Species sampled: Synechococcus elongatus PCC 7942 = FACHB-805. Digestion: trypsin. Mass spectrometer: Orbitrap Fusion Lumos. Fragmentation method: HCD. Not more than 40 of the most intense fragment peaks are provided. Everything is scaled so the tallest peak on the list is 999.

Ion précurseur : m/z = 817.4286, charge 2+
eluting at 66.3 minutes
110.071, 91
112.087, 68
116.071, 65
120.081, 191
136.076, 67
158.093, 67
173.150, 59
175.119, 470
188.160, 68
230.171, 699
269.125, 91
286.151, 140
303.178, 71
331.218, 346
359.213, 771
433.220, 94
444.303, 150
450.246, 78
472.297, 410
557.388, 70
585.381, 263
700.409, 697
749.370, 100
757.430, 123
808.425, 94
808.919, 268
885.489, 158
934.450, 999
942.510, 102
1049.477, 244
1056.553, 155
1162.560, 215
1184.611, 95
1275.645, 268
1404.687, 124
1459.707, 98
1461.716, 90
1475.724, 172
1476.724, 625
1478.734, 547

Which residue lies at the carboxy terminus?
Arginine, R.

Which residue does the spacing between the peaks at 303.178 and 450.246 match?
The residue matching the gap of 147.068 is phenylalanine (F), residue mass 147.068.

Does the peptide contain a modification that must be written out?
Yes, the peptide is modified: a TMT 6/10/11-plex tag on the N-terminus.

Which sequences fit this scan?
* (+229.16)-ELLDGQGNQFQR - 99%

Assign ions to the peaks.
112.087 Imm-R-NH3, 120.081 Imm-F, 158.093 y1-NH3, 175.119 y1, 230.171 cleaved tag, 286.151 y2-NH3, 303.178 y2, 331.218 a1, 359.213 b1, 433.220 y3-NH3, 444.303 a2, 450.246 y3, 472.297 b2, 557.388 a3, 585.381 b3, 700.409 b4, 749.370 y6, 757.430 b5, 808.425 p-H2O²⁺, 808.919 p-NH3²⁺, 885.489 b6, 934.450 y8, 942.510 b7, 1049.477 y9, 1056.553 b8, 1162.560 y10, 1184.611 b9, 1275.645 y11

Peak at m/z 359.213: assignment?
Identity of m/z 359.213: b1 - the first residue (E), charge 1+.

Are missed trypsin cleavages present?
Missed sites: 0.

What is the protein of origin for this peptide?
Alpha-mannosidase (Synpcc7942_1703, Q31MI6), residues 714 to 725.